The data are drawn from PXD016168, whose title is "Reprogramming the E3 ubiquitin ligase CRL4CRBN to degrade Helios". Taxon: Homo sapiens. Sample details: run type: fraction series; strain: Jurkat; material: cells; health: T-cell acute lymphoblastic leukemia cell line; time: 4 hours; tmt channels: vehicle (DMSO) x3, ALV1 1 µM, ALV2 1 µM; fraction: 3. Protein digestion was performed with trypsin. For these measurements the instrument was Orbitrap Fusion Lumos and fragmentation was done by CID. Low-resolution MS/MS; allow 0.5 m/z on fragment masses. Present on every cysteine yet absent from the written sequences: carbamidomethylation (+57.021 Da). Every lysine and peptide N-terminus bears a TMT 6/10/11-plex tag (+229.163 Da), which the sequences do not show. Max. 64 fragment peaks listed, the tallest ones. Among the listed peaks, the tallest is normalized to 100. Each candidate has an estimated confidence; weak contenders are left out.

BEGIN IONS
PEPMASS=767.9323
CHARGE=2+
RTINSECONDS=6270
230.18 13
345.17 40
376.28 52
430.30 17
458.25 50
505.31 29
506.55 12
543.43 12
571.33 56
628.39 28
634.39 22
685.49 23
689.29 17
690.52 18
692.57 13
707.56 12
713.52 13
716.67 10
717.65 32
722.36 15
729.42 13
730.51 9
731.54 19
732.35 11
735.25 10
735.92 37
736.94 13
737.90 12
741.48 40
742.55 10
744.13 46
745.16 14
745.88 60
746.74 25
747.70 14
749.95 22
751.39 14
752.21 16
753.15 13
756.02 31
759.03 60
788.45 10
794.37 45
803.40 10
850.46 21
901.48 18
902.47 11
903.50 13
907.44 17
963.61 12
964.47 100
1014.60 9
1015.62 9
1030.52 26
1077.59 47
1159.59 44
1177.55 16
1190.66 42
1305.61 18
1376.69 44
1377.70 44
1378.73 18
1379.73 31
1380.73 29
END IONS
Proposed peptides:
  DLLGLCEQ(deam)K	99%
Modifications: deamidation on Q8
Monoisotopic mass: 1533.8478 Da
Mass error: +1.4 ppm
Explained intensity: 47%
Bond coverage: 8 of 8
From protein: Exportin-1 (XPO1, O14980)
Species: Homo sapiens
Order not shown by the fragments: none
Interpreted peaks: y6 964.47, precursor-18^2 759.03, b3 571.33, y1 376.28, b2 458.25, y7 1077.59, y4 794.37, b8 1159.59, y8 1190.66, b1 345.17, b5 741.48, y2 505.31, b4 628.39, b7 1030.52, y3 634.39, b6 901.48, y5 907.44, a2 430.30, a3 543.43, b6 isotope 902.47, b5 isotope 742.55